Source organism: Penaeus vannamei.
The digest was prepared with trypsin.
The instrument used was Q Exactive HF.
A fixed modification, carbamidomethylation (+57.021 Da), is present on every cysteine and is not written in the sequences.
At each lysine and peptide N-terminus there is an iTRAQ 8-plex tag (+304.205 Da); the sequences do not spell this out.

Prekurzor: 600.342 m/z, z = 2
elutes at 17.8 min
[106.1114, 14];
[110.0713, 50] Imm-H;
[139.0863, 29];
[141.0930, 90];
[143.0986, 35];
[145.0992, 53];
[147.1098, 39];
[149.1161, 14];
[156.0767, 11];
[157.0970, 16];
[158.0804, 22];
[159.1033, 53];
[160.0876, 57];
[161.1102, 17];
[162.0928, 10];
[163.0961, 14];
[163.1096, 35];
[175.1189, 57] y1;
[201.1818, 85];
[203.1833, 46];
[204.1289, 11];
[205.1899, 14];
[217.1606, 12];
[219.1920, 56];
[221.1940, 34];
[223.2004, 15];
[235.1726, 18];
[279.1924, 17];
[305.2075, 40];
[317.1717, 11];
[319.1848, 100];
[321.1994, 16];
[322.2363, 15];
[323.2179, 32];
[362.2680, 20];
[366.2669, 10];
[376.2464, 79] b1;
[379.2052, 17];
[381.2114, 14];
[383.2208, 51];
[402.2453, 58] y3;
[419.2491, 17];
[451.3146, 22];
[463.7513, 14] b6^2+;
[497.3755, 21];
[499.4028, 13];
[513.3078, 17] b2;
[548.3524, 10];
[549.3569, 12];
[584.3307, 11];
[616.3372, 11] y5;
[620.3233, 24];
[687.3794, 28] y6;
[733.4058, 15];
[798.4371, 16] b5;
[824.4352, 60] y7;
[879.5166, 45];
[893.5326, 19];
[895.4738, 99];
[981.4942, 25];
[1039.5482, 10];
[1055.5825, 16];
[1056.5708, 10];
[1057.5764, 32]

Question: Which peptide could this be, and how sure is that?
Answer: {"AHAVDQVR": 0.99}

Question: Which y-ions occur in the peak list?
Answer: y1, y3, y5, y6 and y7.